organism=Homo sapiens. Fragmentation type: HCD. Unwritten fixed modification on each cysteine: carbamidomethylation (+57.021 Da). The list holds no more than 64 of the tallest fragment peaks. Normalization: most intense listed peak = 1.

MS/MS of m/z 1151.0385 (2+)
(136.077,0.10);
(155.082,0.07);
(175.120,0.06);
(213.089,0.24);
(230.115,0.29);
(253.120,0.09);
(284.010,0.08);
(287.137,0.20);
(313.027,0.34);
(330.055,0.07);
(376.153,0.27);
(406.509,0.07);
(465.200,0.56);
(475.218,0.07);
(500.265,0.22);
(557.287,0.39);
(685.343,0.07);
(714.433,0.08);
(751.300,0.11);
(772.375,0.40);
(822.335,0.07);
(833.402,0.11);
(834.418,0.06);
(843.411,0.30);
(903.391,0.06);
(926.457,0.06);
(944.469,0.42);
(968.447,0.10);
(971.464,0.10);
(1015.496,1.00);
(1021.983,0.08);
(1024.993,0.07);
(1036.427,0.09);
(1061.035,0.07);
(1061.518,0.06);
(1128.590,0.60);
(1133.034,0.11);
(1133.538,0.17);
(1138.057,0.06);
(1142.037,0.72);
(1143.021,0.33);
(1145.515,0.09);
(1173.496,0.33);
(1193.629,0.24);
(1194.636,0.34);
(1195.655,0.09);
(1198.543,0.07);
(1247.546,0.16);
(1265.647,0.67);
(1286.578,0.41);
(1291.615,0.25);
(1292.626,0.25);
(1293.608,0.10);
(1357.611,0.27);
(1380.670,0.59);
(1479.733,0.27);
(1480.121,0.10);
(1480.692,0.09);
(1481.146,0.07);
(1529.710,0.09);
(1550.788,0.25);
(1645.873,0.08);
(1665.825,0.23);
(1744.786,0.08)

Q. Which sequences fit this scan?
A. GGGSTFEDAVDHLATASQGPGGGGR
Probability correct: 0.99

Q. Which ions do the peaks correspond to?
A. 1015.496 -> y(12) | 1142.037 -> precursor-H2O²⁺ | 1265.647 -> y(14) | 1128.590 -> y(13) | 1380.670 -> y(15) | 465.200 -> STFE internal | 944.469 -> y(11) | 1286.578 -> b(13) | 772.375 -> y(9) | 557.287 -> y(7) | 1173.496 -> b(12) | 843.411 -> y(10) | 1357.611 -> b(14) | 1479.733 -> y(16) | 1550.788 -> y(17) | 1665.825 -> y(18) | 500.265 -> y(6) | 287.137 -> ASQ internal | 751.300 -> b(8) | 833.402 -> y(18)²⁺ | 971.464 -> y(20)²⁺ | 1529.710 -> b(16) | 1036.427 -> b(11) | 1744.786 -> b(18) | 1021.983 -> y(21)²⁺ | 155.082 -> GP internal | 822.335 -> b(9) | 685.343 -> y(8) | 175.120 -> y(1) | 903.391 -> b(10)-H2O | 926.457 -> y(11)-H2O

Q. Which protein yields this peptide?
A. TBC1 domain family member 25 (TBC1D25, Q3MII6), residues 476 to 500.

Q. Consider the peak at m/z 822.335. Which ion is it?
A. That peak, m/z 822.335, is b(9): the first 9 residues (GGGSTFEDA), charge 1+.

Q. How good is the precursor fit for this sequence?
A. Error +9.0 ppm vs. calculated m/z 1151.0282.

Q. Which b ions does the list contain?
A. b8, b9, b11, b12, b13, b14, b16 and b18.